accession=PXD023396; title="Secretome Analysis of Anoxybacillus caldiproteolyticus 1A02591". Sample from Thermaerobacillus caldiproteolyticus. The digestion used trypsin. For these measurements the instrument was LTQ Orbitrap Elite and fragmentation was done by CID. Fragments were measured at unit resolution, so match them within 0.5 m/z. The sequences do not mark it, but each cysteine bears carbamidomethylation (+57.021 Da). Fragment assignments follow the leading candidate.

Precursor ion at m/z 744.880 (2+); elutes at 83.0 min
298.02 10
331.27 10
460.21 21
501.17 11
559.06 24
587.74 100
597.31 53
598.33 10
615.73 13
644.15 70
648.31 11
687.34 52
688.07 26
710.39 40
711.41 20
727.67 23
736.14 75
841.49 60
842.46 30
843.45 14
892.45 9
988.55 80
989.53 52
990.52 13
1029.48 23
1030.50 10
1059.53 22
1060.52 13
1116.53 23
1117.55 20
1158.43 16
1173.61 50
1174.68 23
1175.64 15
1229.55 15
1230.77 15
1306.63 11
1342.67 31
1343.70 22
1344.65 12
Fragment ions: 331.27: y3; 460.21: y4; 597.31: y5; 710.39: y6; 841.49: y7; 988.55: y8; 1059.53: y9; 1116.53: y10; 559.06: y10²⁺; 1173.61: y11; 587.74: y11²⁺; 644.15: y12²⁺; 687.34: y13²⁺; 501.17: b6; 648.31: b7; 892.45: b9; 1029.48: b10; 1158.43: b11; 1229.55: b12; 1342.67: b13; 298.02: b3-H2O; 736.14: precursor-H2O²⁺; 598.33: y5 iso1; 711.41: y6 iso1; 842.46: y7 iso1; 989.53: y8 iso1; 1030.50: b10 iso1; 1060.52: y9 iso1; 1117.55: y10 iso1; 1174.68: y11 iso1; 1343.70: b13 iso1
Candidate peptides:
#1 DSLGGAFMLHEAIK (confidence 99%)
Calculated mass: 1487.7442 Da
Matched intensity: 88%
Measured neutral mass: 1487.745 Da
Stretches of unproven order: none